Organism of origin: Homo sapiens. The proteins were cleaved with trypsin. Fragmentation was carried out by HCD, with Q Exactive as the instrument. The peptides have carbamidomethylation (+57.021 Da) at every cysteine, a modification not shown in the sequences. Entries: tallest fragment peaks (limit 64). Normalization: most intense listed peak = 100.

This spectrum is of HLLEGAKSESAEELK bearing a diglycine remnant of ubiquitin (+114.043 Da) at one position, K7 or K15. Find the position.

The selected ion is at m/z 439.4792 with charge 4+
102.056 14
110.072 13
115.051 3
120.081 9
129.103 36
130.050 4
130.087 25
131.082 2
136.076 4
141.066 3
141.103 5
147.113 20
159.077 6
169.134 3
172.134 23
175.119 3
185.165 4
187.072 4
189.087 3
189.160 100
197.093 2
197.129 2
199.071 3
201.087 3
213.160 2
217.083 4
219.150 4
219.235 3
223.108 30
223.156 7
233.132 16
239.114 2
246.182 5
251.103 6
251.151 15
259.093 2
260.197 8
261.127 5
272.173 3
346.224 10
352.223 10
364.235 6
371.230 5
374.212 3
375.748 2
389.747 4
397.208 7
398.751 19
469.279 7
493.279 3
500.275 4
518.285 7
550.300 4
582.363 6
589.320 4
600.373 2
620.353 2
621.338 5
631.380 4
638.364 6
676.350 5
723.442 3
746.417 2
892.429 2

Site assignment: K7 (HLLEGAK(+114.04)SESAEELK). K7 fits y1 at 147.113, y2 at 260.197 and y4 at 518.285; the alternative, K15, fails to.

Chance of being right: 0.99
Assignments: 147.113 -> y1, 260.197 -> y2, 518.285 -> y4, 589.320 -> y5, 676.350 -> y6, 892.429 -> y8, 251.151 -> b2, 364.235 -> b3, 493.279 -> b4, 550.300 -> b5, 621.338 -> b6, 129.103 -> y1-H2O, 130.087 -> y1-NH3, 371.230 -> y3-H2O, 500.275 -> y4-H2O, 346.224 -> b3-H2O, 223.156 -> a2, 102.056 -> imm(E), 110.072 -> imm(H)